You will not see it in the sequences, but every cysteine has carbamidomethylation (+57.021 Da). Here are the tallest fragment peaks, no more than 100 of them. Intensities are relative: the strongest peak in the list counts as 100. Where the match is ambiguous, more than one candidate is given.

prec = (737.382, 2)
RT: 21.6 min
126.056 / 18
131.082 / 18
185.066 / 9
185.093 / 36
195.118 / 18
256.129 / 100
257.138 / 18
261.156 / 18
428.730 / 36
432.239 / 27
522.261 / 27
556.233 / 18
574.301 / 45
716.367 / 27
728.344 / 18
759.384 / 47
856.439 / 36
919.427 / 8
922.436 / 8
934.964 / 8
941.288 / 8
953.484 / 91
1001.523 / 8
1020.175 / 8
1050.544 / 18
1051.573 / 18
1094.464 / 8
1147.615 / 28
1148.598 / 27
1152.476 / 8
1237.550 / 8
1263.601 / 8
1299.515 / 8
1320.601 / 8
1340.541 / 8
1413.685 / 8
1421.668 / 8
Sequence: (ac)-AAAAPPPPPTEPSTK
Certainty: near certain
PTMs: acetylation on the N-terminus; Molecular formula: C66H104N16O22; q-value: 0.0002
Explained peaks:
y4+	432.24
y7+	759.38
y8+	856.44
y8++	428.73
y9+	953.48
y10+	1050.54
y11+	1147.62
y11++	574.30
b2+	185.09
b3+	256.13

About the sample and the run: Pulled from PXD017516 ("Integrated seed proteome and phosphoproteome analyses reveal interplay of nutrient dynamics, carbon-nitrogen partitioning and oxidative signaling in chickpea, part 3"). The sample is from Cicer arietinum. Experimental condition: material: seed; extract: TiO2 phosphopeptide enrichment. Digestion: trypsin. MS used: TripleTOF 6600.